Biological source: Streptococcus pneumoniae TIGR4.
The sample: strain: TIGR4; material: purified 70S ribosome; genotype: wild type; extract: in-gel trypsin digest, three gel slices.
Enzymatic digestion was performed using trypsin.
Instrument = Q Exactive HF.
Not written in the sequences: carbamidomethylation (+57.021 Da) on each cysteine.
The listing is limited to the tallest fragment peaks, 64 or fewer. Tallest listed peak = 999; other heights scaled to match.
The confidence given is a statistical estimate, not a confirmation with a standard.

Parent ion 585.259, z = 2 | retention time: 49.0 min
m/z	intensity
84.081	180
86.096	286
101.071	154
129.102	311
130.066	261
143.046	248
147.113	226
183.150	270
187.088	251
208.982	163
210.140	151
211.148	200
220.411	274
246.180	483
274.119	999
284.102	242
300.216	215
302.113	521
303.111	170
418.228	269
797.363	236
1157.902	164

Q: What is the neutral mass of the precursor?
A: The m/z less the proton mass (1.00728), all multiplied by 2, is 1168.503 Da.

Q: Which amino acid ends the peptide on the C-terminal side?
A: That is lysine (K).

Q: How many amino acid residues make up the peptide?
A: It has 10 residues.

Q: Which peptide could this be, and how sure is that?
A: DWATYDGDVK (firm)

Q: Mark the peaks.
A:
a2	274.119
b2	302.113
y2	246.180
y1-H2O	129.102
y4	418.228
b2-H2O	284.102
y7	797.363
y1	147.113
imm(K-NH3)	84.081

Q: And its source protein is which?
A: Protein DltD (dltD, A0A0H2US53), residues 404 to 413.